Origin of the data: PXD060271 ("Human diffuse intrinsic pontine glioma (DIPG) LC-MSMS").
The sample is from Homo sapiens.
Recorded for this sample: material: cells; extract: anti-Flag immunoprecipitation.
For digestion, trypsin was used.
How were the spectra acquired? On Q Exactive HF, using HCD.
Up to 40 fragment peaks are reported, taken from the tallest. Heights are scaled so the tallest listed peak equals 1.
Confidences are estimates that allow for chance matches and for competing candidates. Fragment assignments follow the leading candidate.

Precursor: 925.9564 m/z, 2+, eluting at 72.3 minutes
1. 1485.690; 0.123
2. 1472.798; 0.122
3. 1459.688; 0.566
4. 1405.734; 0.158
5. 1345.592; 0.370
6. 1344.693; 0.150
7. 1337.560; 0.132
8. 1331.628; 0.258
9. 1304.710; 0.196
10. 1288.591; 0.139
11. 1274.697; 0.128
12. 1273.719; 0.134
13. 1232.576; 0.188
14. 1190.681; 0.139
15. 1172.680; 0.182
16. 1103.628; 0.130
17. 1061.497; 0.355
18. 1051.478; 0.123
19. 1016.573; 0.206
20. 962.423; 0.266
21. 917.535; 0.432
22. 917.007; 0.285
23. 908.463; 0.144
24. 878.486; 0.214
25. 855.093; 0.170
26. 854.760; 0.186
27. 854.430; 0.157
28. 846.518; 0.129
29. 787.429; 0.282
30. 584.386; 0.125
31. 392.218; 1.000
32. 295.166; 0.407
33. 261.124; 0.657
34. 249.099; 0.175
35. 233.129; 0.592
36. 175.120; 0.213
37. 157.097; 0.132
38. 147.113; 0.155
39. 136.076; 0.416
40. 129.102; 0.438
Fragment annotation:
* 136.076 = imm. Y
* 295.166 = y(2)
* 392.218 = y(3)
* 962.423 = b(9)
* 1061.497 = b(10)
* 1331.628 = b(14)
* 1459.688 = b(15)
Assignment: KDASEGC[Propionamide]TVVGGGVQPYL [very low, 35%]
Measured neutral mass: 1849.898 Da